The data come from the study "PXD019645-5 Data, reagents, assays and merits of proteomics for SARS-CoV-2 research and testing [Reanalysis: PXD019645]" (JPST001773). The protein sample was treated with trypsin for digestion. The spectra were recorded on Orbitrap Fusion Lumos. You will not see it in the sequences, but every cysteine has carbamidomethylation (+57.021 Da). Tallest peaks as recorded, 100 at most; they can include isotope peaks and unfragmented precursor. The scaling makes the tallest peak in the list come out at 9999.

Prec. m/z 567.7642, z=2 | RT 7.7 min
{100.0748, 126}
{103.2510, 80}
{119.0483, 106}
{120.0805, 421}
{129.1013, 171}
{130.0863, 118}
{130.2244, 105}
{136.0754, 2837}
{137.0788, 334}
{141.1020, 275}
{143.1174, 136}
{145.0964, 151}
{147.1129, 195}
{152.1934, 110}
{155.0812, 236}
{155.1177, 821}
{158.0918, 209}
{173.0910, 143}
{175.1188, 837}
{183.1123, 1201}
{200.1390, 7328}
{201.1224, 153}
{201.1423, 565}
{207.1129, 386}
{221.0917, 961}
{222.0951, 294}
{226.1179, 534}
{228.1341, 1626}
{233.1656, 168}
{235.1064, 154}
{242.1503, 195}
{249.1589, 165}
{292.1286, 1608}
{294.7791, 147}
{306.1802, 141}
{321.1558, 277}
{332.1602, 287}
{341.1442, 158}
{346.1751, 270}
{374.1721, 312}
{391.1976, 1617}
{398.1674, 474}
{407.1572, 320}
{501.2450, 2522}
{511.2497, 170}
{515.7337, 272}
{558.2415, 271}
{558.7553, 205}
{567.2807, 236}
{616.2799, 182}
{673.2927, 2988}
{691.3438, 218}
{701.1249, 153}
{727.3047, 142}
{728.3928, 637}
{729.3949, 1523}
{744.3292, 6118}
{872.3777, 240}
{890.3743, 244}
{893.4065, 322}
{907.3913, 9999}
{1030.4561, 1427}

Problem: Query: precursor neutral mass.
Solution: Result 1133.514 Da; calc: (m/z − 1.00728) × 2.

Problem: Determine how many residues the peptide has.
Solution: 9 residues.

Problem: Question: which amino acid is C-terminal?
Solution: R, arginine.

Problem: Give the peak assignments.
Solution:
ion	m/z
y1+	175.1188
y3+	501.2450
y5+	673.2927
y6+	744.3292
y7+	907.3913
b2+	228.1341
b3+	391.1976
y1-NH3+	158.0918
y2-NH3+	321.1558
y6-NH3+	727.3047
y7-NH3+	890.3743
b3-NH3+	374.1721
a2+	200.1390
precursor-H2O++	558.7553
int YA-CO	207.1129
int YA	235.1064
int YAG	292.1286
int YAGD	407.1572
Imm-Y	136.0754
Imm-Y M+1	137.0788
a2+ M+1	201.1423

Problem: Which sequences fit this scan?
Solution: {"NLYAGDYYR": "99%"}

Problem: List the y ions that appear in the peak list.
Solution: y1, y3, y5, y6 and y7.